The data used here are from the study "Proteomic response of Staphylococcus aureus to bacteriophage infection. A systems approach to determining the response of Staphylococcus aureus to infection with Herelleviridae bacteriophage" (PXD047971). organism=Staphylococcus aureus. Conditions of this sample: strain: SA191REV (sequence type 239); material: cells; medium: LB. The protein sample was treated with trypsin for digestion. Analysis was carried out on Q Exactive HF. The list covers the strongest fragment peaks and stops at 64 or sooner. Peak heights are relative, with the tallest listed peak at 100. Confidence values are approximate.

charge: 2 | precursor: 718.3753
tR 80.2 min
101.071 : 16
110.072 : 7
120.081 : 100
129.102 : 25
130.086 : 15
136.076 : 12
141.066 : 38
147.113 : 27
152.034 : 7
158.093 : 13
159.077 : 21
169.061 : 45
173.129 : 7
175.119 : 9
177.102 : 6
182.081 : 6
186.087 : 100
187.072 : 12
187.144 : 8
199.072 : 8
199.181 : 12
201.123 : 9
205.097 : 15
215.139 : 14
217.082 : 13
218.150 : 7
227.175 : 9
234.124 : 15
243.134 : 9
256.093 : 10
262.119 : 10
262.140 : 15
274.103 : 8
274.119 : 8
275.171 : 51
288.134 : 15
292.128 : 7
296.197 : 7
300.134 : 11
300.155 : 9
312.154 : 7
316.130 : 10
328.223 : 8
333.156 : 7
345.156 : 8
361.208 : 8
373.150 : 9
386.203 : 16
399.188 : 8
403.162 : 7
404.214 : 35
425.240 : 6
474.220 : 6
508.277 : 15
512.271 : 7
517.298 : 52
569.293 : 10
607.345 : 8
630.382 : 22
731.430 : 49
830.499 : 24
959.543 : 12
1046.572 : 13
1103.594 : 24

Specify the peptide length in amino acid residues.
Number of residues: 14.

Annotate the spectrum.
147.113 y1
218.150 y2
275.171 y3
404.214 y4
517.298 y5
630.382 y6
731.430 y7
830.499 y8
959.543 y9
1046.572 y10
1103.594 y11
186.087 b2
333.156 b3
129.102 y1-H2O
130.086 y1-NH3
201.123 y2-NH3
386.203 y4-H2O
169.061 b2-NH3
316.130 b3-NH3
373.150 b4-NH3
158.093 a2
159.077 internal EG-CO
177.102 internal FG-CO
187.072 internal EG
187.144 internal TI-CO
199.072 internal SE-H2O
199.181 internal IL-CO
205.097 internal FG
215.139 internal TI
217.082 internal SE
227.175 internal IL
234.124 internal NF-CO
243.134 internal LE
256.093 internal GSE-H2O
262.119 internal NF
274.103 internal GSE
274.119 internal FGS-H2O
292.128 internal FGS
300.155 internal LEG
328.223 internal TIL
120.081 imm. F

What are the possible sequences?
ANFGSEVTILEGAK
Reliability: high
Also possible: none close